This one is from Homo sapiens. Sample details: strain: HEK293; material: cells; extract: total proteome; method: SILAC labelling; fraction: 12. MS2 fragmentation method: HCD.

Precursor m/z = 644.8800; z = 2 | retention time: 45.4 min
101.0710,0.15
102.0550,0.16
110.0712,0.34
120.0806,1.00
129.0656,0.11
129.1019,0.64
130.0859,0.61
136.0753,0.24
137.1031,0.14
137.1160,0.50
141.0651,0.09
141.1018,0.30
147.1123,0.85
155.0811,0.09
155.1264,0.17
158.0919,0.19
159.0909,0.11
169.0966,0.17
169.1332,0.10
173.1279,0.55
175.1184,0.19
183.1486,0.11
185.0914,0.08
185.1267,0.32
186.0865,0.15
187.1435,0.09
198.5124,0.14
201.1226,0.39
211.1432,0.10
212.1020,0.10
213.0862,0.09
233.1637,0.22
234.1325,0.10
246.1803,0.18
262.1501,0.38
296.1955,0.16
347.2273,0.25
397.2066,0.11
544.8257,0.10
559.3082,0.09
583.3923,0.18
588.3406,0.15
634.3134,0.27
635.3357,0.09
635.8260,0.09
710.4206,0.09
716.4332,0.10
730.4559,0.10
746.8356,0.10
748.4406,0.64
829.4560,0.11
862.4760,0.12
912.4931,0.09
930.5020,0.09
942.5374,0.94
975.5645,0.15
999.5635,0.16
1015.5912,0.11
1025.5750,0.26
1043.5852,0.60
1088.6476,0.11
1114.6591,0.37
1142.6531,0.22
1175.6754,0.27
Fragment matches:
m/z 147.1123: y1 +K
m/z 246.1803: y2 +V
m/z 347.2273: y3 +T
m/z 559.3082: y5 +PD
m/z 862.4760: y7 +RF
m/z 975.5645: y8 +I
m/z 1088.6476: y9 +I
m/z 544.8257: y9++
m/z 1175.6754: y10 +S
m/z 588.3406: y10++
m/z 201.1226: b2 +IS
m/z 583.3923: b5 +IIR
m/z 730.4559: b6 +F
m/z 942.5374: b8 +PD
m/z 1043.5852: b9 +T
m/z 1142.6531: b10 +V
m/z 129.1019: y1-H2O
m/z 130.0859: y1-NH3
m/z 296.1955: b3-H2O
m/z 1025.5750: b9-H2O
m/z 173.1279: a2
m/z 1015.5912: a9
m/z 1114.6591: a10
m/z 185.0914: int. PD-CO
m/z 213.0862: int. PD
m/z 120.0806: immonium F
What it could be: {"ISIIRFPDTVK": "99%"}
Calculated mass: 1287.7551 Da
Precursor error: -7.5 ppm
Bonds covered: 9 of 10
Measured neutral mass: 1287.745 Da
Residues whose order the peaks leave open: P7-D8